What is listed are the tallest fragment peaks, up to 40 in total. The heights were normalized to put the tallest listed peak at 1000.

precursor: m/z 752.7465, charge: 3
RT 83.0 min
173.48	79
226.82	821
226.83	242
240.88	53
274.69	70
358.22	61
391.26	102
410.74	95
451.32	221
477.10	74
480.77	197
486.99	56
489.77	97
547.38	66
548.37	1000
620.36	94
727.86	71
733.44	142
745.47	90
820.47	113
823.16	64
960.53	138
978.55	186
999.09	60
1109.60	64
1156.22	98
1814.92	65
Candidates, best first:
  [TMTpro]-DISLSGTMLEDEIPK[TMTpro]: 99%
Molecular formula: C86[13C]14H168N18[15N]4O33S
Calculated mass: 2255.2216 Da
Intensity explained: 44%
Cleavages seen: 6 of 14
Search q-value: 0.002
Protein match: PilZ domain-containing protein (Bd0378, Q6MQT2)
Organism: Bdellovibrio bacteriovorus
Neutral mass: 2255.218 Da
Peak annotations:
451.32 → y1
548.37 → y2
274.69 → y2^2+
620.36 → b3
733.44 → b4
820.47 → b5
978.55 → b7
960.53 → b7-H2O

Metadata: The biological source of the sample is Bdellovibrio bacteriovorus HD100. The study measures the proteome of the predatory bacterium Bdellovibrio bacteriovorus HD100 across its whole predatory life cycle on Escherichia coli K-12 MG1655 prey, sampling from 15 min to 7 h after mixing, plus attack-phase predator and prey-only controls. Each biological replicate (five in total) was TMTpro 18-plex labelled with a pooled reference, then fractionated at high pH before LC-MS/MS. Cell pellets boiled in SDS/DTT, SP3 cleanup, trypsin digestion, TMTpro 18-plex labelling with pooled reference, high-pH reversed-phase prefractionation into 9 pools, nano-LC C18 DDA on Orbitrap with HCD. The proteins were cleaved with trypsin. Data were collected on Orbitrap Fusion Lumos.